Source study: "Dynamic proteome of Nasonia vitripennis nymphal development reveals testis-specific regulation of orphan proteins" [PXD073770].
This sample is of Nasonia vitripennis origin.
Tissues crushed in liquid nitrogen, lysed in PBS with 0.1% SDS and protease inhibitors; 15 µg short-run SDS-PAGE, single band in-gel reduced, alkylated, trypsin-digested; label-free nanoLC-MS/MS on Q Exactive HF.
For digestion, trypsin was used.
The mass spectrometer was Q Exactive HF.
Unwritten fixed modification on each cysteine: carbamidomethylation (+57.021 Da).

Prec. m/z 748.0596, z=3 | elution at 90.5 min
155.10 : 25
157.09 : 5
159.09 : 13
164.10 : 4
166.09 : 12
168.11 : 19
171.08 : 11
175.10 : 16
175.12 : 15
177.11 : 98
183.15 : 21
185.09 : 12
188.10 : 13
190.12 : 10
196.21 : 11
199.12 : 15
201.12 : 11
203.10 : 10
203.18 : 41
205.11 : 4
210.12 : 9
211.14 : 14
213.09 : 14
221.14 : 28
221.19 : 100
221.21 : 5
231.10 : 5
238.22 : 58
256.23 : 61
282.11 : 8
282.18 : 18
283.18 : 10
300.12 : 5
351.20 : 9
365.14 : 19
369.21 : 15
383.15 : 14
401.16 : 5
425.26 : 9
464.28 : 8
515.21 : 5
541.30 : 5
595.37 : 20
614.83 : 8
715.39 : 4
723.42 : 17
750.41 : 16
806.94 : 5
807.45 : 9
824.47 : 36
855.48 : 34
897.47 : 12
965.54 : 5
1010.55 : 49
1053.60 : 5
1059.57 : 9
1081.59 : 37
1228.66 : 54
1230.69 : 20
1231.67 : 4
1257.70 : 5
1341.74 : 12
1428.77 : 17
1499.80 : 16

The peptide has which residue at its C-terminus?
Residue: arginine (R).

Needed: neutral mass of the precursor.
First m/z − 1.00728, then × 3: 2241.157 Da.

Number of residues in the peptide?
Length: 20 residues.

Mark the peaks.
y(1) = 175.12; y(3) = 425.26; y(5) = 595.37; y(6) = 723.42; y(7) = 824.47; y(8) = 1010.55; y(9) = 1081.59; y(9)²⁺ = 541.30; y(10) = 1228.66; y(10)²⁺ = 614.83; y(11) = 1341.74; y(12) = 1428.77; y(13) = 1499.80; y(13)²⁺ = 750.41; y(14)²⁺ = 806.94; y(15)²⁺ = 855.48; b(2) = 231.10; y(7)-NH3 = 807.45; b(2)-H2O = 213.09; b(3)-H2O = 300.12; b(4)-H2O = 401.16; b(5)-H2O = 515.21; a(2) = 203.10; int. PIA = 282.18; int. PIAS = 369.21; immonium W = 159.09

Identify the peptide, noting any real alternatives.
1. ETSTNPIASIFAWTQGLLHR (very strong, 99%)

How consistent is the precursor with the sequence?
Theoretical m/z = 748.0587, thus error = +1.2 ppm.

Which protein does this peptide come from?
Isocitrate dehydrogenase [NADP] (A0A7M7GAJ9), residues 392 to 411.

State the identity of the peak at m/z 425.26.
The ion at m/z 425.26 is y(3), corresponding to the last 3 residues (LHR), charge 1+.